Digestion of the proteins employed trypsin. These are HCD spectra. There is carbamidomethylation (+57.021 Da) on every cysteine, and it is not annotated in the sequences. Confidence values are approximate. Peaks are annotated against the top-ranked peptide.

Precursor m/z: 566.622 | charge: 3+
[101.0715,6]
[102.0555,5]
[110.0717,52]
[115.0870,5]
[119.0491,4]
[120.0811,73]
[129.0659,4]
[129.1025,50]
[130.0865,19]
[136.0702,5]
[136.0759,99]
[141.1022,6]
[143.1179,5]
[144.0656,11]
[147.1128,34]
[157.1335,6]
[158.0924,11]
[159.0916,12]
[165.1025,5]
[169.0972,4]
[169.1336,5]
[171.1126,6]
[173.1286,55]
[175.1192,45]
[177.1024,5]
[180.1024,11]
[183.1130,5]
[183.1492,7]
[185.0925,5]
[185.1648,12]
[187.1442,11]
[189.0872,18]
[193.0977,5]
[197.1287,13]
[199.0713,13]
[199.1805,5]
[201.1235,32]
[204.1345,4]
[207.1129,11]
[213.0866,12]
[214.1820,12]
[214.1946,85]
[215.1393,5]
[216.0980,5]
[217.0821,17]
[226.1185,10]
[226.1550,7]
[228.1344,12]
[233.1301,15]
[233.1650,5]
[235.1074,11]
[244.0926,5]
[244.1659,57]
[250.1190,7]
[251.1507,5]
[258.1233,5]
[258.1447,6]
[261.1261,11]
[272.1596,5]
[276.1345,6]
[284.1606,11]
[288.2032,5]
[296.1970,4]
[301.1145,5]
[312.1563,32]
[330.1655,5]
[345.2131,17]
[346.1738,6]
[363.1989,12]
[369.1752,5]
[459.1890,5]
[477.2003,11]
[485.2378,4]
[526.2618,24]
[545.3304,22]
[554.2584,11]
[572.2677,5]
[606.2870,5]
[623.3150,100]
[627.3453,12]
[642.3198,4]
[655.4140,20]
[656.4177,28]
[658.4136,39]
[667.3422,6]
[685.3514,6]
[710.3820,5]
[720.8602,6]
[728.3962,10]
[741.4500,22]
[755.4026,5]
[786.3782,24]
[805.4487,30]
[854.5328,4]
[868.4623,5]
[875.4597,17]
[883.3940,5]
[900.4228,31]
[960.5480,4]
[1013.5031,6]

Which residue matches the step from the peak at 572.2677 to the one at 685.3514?
The step is 113.0837; leucine or isoleucine (L/I) has residue mass 113.0841 and matches it.

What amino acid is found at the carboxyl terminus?
The residue is arginine (R).

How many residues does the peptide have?
Peptide length = 15 residues.

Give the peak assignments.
{"y5": 623.3150, "immonium Y": 136.0759, "a3": 244.1659, "a2": 173.1286, "y1": 175.1192, "b2": 201.1235, "y7": 900.4228, "y6": 786.3782, "y4": 526.2618, "y3": 363.1989, "y1-NH3": 158.0924, "b6-H2O": 554.2584, "y8": 1013.5031, "b7-H2O": 667.3422, "y3-NH3": 346.1738, "immonium Q": 101.0715, "b7": 685.3514, "internal DQG": 301.1145, "y7-NH3": 883.3940, "b2-H2O": 183.1130, "b4-H2O": 369.1752, "b3": 272.1596, "y5-NH3": 606.2870, "b6": 572.2677}

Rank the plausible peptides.
#1 SLADQGIINYPYSTR, probability 99%